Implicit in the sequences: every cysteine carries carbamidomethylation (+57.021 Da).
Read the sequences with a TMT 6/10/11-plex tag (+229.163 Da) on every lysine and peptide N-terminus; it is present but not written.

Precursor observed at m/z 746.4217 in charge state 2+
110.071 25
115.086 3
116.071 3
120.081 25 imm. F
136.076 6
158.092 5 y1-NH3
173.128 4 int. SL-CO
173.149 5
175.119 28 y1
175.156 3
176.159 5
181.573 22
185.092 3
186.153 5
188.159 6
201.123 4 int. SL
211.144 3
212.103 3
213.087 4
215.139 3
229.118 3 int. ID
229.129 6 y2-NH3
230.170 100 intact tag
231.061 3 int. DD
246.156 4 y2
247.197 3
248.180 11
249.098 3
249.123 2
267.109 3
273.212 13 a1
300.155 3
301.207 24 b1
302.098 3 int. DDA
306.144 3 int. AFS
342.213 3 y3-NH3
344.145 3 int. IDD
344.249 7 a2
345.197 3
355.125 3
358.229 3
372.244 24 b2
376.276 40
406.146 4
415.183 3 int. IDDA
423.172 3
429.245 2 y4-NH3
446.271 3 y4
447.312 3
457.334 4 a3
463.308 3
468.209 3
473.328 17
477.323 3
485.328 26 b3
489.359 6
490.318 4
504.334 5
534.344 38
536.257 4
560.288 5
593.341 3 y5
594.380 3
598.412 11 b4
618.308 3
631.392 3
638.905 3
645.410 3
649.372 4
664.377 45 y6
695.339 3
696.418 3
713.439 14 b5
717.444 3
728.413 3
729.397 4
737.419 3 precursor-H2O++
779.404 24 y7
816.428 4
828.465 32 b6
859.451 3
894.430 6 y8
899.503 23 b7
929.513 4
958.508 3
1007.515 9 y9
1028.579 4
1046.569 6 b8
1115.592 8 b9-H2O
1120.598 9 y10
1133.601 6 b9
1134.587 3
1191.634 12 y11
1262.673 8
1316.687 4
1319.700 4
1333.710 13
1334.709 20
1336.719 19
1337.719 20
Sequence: AALIDDAFSLAR
Confidence: near certain
Formula: C64[13C]4H111N16[15N]O20
Precursor mass error: -0.5 ppm
Share of listed intensity explained: 55%
Backbone bonds with an ion: 11 of 11
Taxon: Mus musculus
Measured neutral mass: 1490.829 Da

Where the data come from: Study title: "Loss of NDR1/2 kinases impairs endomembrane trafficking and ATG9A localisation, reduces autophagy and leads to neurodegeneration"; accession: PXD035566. Sample: Mus musculus. Sample conditions: strain: C57BL/6J background; material: hippocampus; time: postnatal day 20; extract: total proteome (phospho-enrichment flow-through), high-pH reversed-phase fraction; tmt mix: 5 control and 5 Ndr1/2 double knockout hippocampi; fraction: high-pH fraction 4. The peptides come from proteins digested with trypsin. How were the spectra acquired? On Orbitrap Eclipse, using HCD.